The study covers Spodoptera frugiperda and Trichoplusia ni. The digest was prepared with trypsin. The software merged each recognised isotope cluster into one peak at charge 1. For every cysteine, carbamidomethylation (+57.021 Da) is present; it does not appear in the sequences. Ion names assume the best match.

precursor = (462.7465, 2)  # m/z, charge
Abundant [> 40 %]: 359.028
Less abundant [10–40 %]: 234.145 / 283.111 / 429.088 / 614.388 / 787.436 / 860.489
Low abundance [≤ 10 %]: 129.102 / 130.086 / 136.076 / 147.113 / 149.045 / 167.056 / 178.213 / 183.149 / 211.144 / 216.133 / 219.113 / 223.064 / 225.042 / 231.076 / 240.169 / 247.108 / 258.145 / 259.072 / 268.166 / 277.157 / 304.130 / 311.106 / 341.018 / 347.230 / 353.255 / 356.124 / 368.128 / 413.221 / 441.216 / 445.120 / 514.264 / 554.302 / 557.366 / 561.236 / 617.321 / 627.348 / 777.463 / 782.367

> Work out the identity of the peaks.
147.11 y1 +K; 234.15 y2 +S; 347.23 y3 +I; 557.37 y5 +PI; 614.39 y6 +G; 311.11 b2 +M[Oxidation]Y; 368.13 b3 +G; 129.10 y1-H2O; 130.09 y1-NH3; 216.13 y2-H2O; 247.11 b2-CH4SO; 304.13 b3-CH4SO; 514.26 b5-CH4SO; 627.35 b6-CH4SO; 283.11 a2; 268.17 int. GPI; 136.08 imm. Y

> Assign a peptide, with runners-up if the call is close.
  M[Oxidation]YGPIISK: 99%

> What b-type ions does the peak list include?
b2 and b3.

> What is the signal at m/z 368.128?
That's b3 at m/z 368.128, in other words the first 3 residues (MYG), charge 1+.

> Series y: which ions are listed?
y1, y2, y3, y5 and y6.